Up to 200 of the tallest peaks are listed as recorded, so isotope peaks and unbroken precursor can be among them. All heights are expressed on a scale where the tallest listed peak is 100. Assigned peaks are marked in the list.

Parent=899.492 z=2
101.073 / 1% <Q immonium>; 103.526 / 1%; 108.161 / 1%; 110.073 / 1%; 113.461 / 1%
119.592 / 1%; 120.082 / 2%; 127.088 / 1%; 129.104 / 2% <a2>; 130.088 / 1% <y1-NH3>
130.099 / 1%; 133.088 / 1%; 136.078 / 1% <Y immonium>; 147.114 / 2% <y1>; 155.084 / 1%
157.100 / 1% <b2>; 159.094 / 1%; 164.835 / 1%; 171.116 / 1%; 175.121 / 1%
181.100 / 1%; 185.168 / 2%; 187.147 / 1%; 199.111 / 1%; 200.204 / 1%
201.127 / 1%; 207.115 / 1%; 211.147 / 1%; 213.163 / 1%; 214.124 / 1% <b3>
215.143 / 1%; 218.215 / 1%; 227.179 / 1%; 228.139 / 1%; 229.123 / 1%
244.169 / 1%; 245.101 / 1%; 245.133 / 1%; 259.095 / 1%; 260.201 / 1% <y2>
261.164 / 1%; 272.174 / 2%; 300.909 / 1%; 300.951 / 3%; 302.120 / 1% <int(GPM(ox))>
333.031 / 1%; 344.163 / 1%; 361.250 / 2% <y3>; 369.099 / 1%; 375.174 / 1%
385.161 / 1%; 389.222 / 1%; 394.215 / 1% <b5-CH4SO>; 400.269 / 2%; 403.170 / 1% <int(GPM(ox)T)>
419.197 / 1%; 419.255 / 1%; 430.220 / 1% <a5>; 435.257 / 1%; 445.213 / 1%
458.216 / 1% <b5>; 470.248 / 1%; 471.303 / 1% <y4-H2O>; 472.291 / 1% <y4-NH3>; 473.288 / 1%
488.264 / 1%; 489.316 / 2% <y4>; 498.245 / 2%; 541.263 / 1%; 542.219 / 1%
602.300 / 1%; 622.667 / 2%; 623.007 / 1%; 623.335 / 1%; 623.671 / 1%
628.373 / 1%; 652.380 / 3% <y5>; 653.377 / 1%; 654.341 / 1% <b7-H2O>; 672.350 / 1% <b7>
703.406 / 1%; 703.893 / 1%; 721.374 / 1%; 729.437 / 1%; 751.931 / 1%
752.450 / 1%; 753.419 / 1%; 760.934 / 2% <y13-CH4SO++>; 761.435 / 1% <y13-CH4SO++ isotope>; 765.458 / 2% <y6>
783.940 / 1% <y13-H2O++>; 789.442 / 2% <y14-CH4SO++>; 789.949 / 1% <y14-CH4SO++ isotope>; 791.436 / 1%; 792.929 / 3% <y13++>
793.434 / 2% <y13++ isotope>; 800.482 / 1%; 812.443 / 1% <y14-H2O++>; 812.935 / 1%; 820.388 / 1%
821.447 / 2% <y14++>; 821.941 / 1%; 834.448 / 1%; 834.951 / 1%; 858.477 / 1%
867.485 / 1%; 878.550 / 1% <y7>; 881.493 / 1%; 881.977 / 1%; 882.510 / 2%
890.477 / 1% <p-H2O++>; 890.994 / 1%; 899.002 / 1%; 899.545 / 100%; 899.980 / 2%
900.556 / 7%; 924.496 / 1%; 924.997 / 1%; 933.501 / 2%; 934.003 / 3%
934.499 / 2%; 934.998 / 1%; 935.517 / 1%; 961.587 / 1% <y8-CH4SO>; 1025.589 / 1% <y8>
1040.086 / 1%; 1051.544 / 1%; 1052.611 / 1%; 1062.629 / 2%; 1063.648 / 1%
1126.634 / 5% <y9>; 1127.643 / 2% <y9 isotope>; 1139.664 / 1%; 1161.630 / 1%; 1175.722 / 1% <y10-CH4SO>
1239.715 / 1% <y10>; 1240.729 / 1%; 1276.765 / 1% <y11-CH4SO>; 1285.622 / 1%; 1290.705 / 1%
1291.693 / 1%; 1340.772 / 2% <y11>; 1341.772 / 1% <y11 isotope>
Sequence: GVGPM(ox)TITM(ox)LLYQTIK
Reliability: 99%
Alternatives: none
Molecular formula: C80H136N18O24S2
Calculated monoisotopic mass: 1796.9416 Da
Share of listed intensity explained: 21%
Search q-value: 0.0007
Observed mass: 1796.969 Da
Order not shown by the fragments: G1-V2, P4-M5

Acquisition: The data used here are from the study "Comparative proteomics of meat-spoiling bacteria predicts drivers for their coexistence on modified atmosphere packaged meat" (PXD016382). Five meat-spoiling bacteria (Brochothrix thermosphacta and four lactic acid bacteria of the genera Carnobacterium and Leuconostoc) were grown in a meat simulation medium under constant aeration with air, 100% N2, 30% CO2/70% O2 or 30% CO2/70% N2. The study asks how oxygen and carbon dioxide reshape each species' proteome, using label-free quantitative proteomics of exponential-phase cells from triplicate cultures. Sample conditions: material: bacterial cells; medium: meat simulation medium; time: exponential growth phase. Proteins were proteolysed with trypsin. The peptide ions were fragmented by HCD; the mass spectrometer was Q Exactive HF-X.